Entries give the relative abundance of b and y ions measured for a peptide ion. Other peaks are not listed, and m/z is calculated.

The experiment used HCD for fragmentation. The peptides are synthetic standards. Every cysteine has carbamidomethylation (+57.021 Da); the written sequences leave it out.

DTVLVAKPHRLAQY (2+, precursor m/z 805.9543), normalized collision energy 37
x=884.47 y=1.00 y7
x=316.15 y=0.64 b3
x=1083.61 y=0.49 y9
x=429.23 y=0.33 b4
x=217.08 y=0.30 b2
x=1182.67 y=0.27 y10
x=1012.57 y=0.21 y8
x=1295.76 y=0.10 y11
x=650.36 y=0.09 y5
x=787.42 y=0.07 y6
x=442.74 y=0.05 y7++
x=182.08 y=0.04 y1
x=528.30 y=0.04 b5
x=506.79 y=0.02 y8++
x=559.33 y=0.02 b10++
x=648.38 y=0.02 y11++
x=591.84 y=0.01 y10++

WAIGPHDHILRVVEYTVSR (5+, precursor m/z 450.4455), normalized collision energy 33
x=262.15 y=1.00 y2
x=361.22 y=0.91 y3
x=462.27 y=0.43 y4
x=175.12 y=0.38 y1
x=258.12 y=0.18 b2
x=736.42 y=0.16 y12++
x=812.44 y=0.15 b14++
x=793.94 y=0.11 y13++
x=626.67 y=0.10 y16+++
x=575.31 y=0.09 y14+++
x=625.33 y=0.09 y5
x=427.22 y=0.08 y7++
x=611.35 y=0.08 y10++
x=667.89 y=0.07 y11++
x=862.47 y=0.07 y14++
x=853.44 y=0.06 y7
x=698.39 y=0.05 b12++
x=607.66 y=0.04 y15+++
x=428.23 y=0.02 b4
x=648.85 y=0.02 b11++
x=747.92 y=0.02 b13++
x=754.37 y=0.02 y6
x=952.51 y=0.02 y8
x=181.11 y=0.01 y3++
x=371.21 y=0.01 b3

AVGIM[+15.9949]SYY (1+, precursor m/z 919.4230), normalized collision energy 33
x=228.13 y=1.00 b3
x=341.22 y=0.69 b4
x=171.11 y=0.60 b2
x=345.14 y=0.39 y2
x=579.21 y=0.29 y4
x=488.25 y=0.24 b5
x=575.29 y=0.21 b6

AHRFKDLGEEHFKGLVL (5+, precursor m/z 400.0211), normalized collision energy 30
x=132.10 y=1.00 y1
x=378.20 y=0.39 b6++
x=551.61 y=0.33 b14+++
x=320.69 y=0.29 b5++
x=209.10 y=0.26 b2
x=660.83 y=0.26 b11++
x=434.74 y=0.25 b7++
x=527.78 y=0.22 b9++
x=592.30 y=0.22 b10++
x=365.20 y=0.17 b3
x=734.36 y=0.16 b12++
x=755.39 y=0.15 b6
x=440.89 y=0.14 b11+++
x=589.31 y=0.14 b15+++
x=463.25 y=0.13 b8++
x=252.47 y=0.10 b6+++
x=532.61 y=0.09 b13+++
x=640.37 y=0.09 b5
x=231.17 y=0.08 y2
x=798.41 y=0.07 b13++
x=826.92 y=0.05 b14++
x=183.11 y=0.04 b3++
x=512.27 y=0.04 b4
x=1183.59 y=0.04 b10
x=352.19 y=0.03 b9+++
x=489.91 y=0.03 b12+++
x=290.16 y=0.02 b7+++

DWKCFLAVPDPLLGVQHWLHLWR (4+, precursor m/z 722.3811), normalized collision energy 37
x=827.97 y=1.00 y13++
x=722.90 y=0.71 y11++
x=1331.71 y=0.63 y10
x=611.34 y=0.60 y4
x=724.43 y=0.57 y5
x=910.50 y=0.57 y6
x=1047.56 y=0.54 y7
x=1175.62 y=0.48 y8
x=666.36 y=0.43 y10++
x=921.43 y=0.38 b7
x=175.12 y=0.30 y1
x=934.01 y=0.30 y15++
x=474.28 y=0.25 y3
x=361.20 y=0.24 y2
x=1444.80 y=0.22 y11
x=779.44 y=0.18 y12++
x=737.31 y=0.16 b5
x=524.29 y=0.14 y7++
x=850.39 y=0.14 b6
x=552.32 y=0.13 y13+++
x=885.48 y=0.11 y14++
x=302.11 y=0.09 b2
x=1020.50 y=0.09 b8
x=588.31 y=0.06 y8++
x=637.85 y=0.06 y9++
x=1274.69 y=0.06 y9
x=1654.93 y=0.06 y13
x=461.22 y=0.05 b7++
x=590.24 y=0.05 b4
x=920.48 y=0.05 b16++

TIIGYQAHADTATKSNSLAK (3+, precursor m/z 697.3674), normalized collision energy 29
x=938.48 y=1.00 y18++
x=881.94 y=0.70 y17++
x=215.14 y=0.46 b2
x=672.35 y=0.13 y13++
x=707.87 y=0.12 y14++
x=853.43 y=0.12 y16++
x=771.90 y=0.07 y15++
x=1206.63 y=0.07 y12
x=147.11 y=0.06 y1
x=510.79 y=0.06 y10++
x=619.34 y=0.06 y6
x=328.22 y=0.05 b3
x=1020.57 y=0.05 y10
x=218.15 y=0.04 y2
x=1135.60 y=0.04 y11
x=1343.69 y=0.04 y13
x=848.48 y=0.03 y8
x=919.52 y=0.03 y9
x=1070.53 y=0.03 b10
x=385.24 y=0.02 b4
x=532.31 y=0.02 y5
x=603.82 y=0.02 y12++
x=747.44 y=0.02 y7

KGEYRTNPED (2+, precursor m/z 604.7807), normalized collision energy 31
x=538.26 y=1.00 b9++
x=1080.46 y=0.90 y9
x=360.14 y=0.56 y3
x=849.42 y=0.47 b7
x=894.40 y=0.20 y7
x=473.74 y=0.18 b8++
x=1023.44 y=0.16 y8
x=425.21 y=0.11 b7++
x=315.17 y=0.09 b3
x=186.12 y=0.08 b2
x=731.33 y=0.06 y6
x=634.33 y=0.04 b5
x=134.04 y=0.03 y1

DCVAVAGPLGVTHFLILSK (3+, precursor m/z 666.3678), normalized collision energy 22
x=811.99 y=1.00 y16++
x=726.93 y=0.82 y14++
x=691.41 y=0.54 y13++
x=776.47 y=0.54 y15++
x=861.52 y=0.52 y17++
x=276.06 y=0.23 b2
x=446.17 y=0.20 b4
x=375.13 y=0.17 b3
x=545.24 y=0.11 b5
x=616.28 y=0.09 b6
x=662.90 y=0.09 y12++
x=673.30 y=0.02 b7
x=958.57 y=0.02 y8
x=1114.66 y=0.01 y10

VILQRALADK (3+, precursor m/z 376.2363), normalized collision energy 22
x=457.77 y=1.00 y8++
x=514.32 y=0.29 y9++
x=213.16 y=0.07 b2
x=401.23 y=0.05 y7++
x=147.11 y=0.03 y1
x=262.14 y=0.02 y2
x=333.18 y=0.01 y3